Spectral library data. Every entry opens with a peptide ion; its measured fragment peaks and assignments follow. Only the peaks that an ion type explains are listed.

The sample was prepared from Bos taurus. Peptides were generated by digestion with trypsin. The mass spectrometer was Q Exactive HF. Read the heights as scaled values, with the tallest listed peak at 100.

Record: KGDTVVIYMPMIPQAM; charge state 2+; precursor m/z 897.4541
136.076 : 12 = imm Y
150.058 : 6 = y1
173.128 : 6 = internal-TV-CO
198.123 : 12 = internal-PQ-CO
200.103 : 4 = internal-QA
201.124 : 5 = internal-TV
226.119 : 95 = internal-PQ
229.101 : 6 = internal-MP
297.156 : 46 = internal-PQA
331.143 : 3 = y3-H2O
342.184 : 4 = internal-PMI
349.154 : 4 = y3
373.170 : 3 = internal-GDTV
429.180 : 12 = y4-NH3
446.206 : 100 = y4
501.266 : 6 = b5
552.792 : 3 = b10++
559.290 : 5 = y5
600.336 : 10 = b6
713.421 : 13 = b7
787.380 : 6 = y7
876.482 : 15 = b8
989.514 : 5 = b9-H2O
1007.524 : 30 = b9
1235.606 : 15 = b11
1348.696 : 25 = b12
How sure: 0.99